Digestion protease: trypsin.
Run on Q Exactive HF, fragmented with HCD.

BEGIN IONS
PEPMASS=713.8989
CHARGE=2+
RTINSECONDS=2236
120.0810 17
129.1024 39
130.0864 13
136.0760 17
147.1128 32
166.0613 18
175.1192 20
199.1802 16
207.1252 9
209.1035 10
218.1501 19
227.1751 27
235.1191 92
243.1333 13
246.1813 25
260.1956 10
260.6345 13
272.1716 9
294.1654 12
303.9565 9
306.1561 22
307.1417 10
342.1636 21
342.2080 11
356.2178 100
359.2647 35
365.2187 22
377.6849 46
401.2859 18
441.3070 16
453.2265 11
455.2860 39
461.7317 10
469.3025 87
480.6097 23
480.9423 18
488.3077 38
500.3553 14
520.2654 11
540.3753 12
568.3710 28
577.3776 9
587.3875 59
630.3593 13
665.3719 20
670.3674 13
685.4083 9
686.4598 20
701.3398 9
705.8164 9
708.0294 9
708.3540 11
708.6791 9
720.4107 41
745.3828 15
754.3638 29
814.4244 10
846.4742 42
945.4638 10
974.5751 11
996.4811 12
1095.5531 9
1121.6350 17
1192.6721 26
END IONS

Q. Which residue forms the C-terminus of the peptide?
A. K, lysine.

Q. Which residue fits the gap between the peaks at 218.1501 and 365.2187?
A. The gap equals 147.0686 and corresponds to phenylalanine (F), which has a residue mass of 147.0684.

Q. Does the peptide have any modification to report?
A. No.

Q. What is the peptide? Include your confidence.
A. PHAFKPGDLVFAK
Confidence: 0.99

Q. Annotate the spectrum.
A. 120.0810 -> Imm-F, 129.1024 -> y1-H2O, 130.0864 -> y1-NH3, 147.1128 -> y1, 207.1252 -> a2, 218.1501 -> y2, 235.1191 -> b2, 306.1561 -> b3, 365.2187 -> y3, 453.2265 -> b4, 665.3719 -> y12^2+, 846.4742 -> y8, 974.5751 -> y9, 1121.6350 -> y10, 1192.6721 -> y11

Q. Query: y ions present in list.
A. y1, y2, y3, y8, y9, y10, y11 and y12.

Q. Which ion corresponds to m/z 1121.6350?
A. m/z 1121.6350 is labelled y10, which refers to the last 10 residues (FKPGDLVFAK), charge 1+.